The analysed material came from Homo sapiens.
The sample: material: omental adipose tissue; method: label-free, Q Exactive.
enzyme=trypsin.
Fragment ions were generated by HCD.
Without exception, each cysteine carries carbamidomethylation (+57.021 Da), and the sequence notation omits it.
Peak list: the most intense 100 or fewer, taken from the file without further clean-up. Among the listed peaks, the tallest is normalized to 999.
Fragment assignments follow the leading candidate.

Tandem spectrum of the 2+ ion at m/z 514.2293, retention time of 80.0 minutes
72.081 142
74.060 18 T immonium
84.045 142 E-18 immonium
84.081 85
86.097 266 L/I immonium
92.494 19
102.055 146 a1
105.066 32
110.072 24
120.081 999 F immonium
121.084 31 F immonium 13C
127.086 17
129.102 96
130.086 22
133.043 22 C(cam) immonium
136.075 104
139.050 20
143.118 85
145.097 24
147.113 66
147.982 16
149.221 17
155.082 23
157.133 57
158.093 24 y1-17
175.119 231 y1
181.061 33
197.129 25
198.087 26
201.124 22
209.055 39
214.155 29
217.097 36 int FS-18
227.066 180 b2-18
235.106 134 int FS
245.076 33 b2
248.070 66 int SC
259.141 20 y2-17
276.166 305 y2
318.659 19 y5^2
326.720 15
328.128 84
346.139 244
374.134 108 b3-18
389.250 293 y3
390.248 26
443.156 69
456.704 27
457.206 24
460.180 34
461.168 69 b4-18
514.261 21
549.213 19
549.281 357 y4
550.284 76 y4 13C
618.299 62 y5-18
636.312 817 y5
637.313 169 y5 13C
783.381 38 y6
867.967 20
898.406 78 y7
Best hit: EN[Deamidated]FSCLTR
Probability correct: 0.99
Mods: deamidation on N2
Calculated monoisotopic mass: 1026.4440 Da
Error: +0.0 ppm
Share of listed intensity explained: 75%
Species: Homo sapiens
Measured neutral mass: 1026.444 Da
Order taken from the database: none